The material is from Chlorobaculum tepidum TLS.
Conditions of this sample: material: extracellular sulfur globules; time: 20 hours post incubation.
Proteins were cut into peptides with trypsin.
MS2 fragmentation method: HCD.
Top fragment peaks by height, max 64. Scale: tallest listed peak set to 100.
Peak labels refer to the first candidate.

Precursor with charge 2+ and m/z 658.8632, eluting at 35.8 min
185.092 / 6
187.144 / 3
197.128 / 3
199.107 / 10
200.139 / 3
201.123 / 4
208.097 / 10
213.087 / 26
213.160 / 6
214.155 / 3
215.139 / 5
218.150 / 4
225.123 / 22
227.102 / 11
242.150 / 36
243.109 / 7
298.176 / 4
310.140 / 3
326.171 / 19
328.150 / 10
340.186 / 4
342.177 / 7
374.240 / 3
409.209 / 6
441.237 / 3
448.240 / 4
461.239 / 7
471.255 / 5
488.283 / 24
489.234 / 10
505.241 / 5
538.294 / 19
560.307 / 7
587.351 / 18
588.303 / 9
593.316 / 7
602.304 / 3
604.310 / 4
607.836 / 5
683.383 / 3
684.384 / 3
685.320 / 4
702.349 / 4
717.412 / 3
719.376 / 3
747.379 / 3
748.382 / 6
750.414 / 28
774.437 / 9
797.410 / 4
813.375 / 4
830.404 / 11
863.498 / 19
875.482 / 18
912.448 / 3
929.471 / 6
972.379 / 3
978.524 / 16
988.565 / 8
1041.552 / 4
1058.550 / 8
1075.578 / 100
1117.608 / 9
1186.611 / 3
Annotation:
374.240,y3
488.283,y4
587.351,y5
750.414,y6
863.498,y7
978.524,y8
1075.578,y9
538.294,y9^2
242.150,b2
471.255,y4-17
1058.550,y9-17
1186.611,y10-17
593.316,y10-18^2
225.123,b2-17
214.155,a2
185.092,PD-28 internal
213.087,PD internal
243.109,NQ internal
326.171,PDI internal
342.177,VNQ internal
489.234,PDIY internal
505.241,YVNQ internal
588.303,PDIYV internal
702.349,PDIYVN internal
Matches:
* IQPDIYVNQVK | high, 99%
Chemical formula: C60H97N15O18
Mass error: -1.3 ppm
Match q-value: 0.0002
Source protein: Membrane fusion efflux protein, putative (CT1348, Q8KCR5)
Residues: 96-106
Neutral mass: 1315.712 Da
Order not fixed by the main ion series: I1-Q2, Q9-K11